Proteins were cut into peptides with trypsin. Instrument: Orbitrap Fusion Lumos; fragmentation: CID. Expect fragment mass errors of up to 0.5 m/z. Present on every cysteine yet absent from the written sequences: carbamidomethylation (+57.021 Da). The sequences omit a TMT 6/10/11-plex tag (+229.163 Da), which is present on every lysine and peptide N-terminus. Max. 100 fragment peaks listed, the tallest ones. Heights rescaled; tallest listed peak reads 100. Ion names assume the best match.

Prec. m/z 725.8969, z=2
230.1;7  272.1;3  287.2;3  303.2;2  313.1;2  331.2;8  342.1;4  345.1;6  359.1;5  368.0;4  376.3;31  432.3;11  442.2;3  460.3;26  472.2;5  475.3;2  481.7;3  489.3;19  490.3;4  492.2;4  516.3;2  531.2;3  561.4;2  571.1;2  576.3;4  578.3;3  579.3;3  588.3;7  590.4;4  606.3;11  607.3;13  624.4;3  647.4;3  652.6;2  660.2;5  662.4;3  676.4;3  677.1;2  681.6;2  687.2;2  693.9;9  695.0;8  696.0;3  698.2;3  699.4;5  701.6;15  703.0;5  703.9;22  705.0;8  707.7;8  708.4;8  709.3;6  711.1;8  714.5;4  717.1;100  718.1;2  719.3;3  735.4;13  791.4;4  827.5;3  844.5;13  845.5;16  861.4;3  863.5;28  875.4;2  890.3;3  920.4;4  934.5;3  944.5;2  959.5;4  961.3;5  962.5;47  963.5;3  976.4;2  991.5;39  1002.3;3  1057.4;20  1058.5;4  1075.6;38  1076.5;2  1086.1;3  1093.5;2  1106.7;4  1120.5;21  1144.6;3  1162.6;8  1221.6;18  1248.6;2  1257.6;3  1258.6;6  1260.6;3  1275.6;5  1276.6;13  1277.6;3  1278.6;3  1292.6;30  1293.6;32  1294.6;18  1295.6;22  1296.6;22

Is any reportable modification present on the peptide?
Modifications to report: none.

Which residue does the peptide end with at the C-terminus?
R = arginine.

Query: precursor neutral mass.
Result 1449.779 Da; calc: (m/z − 1.00728) × 2.

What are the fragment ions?
272.1: y2-NH3
303.2: a1
331.2: b1
359.1: y3-NH3
376.3: y3
432.3: a2
442.2: b2-H2O
460.3: b2
472.2: y4-NH3
489.3: y4
490.3: y4 isotope
588.3: y5
607.3: b3
699.4: y6-NH3
717.1: p-H2O^2+
735.4: b4
827.5: y7-NH3
844.5: y7
845.5: b5-H2O
863.5: b5
934.5: a6
944.5: b6-H2O
962.5: b6
963.5: b6 isotope
991.5: y8
1075.6: b7
1076.5: b7 isotope
1120.5: y9
1144.6: b8-H2O
1162.6: b8
1248.6: a9
1258.6: b9-H2O
1276.6: b9
1277.6: b9 isotope

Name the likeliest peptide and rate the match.
  TEFQQVLSNR (firm)

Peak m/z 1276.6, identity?
Assignment for m/z 1276.6: b9, i.e. the first 9 residues (TEFQQVLSN), charge 1+.

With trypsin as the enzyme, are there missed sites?
None were missed.